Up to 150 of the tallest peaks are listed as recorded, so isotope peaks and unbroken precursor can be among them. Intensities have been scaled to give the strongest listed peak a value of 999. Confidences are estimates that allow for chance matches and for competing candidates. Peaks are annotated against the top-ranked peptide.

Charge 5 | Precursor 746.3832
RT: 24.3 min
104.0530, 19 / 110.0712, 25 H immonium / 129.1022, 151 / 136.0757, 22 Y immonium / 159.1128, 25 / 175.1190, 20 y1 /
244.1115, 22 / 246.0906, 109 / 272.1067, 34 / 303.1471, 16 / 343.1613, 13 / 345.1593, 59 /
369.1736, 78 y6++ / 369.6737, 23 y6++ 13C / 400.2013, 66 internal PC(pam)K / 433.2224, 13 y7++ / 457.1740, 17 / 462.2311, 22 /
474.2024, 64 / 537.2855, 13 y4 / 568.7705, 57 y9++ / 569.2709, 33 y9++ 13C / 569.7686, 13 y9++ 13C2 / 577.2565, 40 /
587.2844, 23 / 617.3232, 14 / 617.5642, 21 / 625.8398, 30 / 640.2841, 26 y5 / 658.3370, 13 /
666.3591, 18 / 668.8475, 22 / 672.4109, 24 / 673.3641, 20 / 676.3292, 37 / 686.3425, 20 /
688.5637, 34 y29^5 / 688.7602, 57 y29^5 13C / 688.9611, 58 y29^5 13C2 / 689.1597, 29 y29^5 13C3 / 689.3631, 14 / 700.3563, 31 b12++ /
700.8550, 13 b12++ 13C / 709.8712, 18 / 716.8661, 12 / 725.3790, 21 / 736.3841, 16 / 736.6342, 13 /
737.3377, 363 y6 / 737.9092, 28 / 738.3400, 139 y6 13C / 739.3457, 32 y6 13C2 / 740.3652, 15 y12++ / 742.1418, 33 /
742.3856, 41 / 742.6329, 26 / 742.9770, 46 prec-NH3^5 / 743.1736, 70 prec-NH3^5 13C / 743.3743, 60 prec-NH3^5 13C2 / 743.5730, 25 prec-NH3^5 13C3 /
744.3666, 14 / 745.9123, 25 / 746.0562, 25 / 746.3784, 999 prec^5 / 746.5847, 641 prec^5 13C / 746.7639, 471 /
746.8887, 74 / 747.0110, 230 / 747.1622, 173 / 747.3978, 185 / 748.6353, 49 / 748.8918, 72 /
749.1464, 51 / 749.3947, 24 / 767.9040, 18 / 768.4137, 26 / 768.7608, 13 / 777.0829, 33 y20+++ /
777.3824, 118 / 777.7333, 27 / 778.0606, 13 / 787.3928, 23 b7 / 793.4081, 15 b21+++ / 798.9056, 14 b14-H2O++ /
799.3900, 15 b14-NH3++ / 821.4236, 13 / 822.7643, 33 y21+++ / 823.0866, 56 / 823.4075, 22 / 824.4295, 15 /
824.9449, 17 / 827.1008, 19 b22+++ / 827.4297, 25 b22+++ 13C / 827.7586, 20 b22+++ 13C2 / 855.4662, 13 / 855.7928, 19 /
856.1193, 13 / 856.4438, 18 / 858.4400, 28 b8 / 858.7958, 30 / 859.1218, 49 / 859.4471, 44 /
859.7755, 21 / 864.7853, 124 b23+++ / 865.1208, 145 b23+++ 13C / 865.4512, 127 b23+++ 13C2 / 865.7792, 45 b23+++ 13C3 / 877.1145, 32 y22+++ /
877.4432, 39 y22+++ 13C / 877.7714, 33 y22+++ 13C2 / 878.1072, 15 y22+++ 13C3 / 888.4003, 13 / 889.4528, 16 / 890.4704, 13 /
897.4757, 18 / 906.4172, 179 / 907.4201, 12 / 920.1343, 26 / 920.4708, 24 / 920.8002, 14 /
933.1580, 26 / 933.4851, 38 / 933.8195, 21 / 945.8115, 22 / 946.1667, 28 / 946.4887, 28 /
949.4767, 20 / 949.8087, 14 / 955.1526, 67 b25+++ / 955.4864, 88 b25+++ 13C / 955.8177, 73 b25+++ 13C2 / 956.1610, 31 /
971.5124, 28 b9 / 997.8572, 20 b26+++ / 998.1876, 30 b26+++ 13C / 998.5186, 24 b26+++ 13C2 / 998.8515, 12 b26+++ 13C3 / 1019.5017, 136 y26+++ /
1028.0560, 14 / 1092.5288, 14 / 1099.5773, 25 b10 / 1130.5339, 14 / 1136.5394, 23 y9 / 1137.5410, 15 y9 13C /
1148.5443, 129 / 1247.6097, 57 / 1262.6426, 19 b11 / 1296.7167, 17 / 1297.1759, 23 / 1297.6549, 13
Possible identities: {"SSDIRLDALQYHSQPRPGKVETLPC(pam)KPCFSQR": "moderate"}
Measured neutral mass: 3726.880 Da

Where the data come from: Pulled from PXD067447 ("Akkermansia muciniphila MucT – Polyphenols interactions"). The sample was obtained from Akkermansia muciniphila ATCC BAA-835. Experimental condition: strain: MucT (ATCC BAA-835); material: cells; medium: basal medium; treatment: vehicle control; time: 21 h. Digestion protease: trypsin. Run on Orbitrap Exploris 480, fragmented with HCD.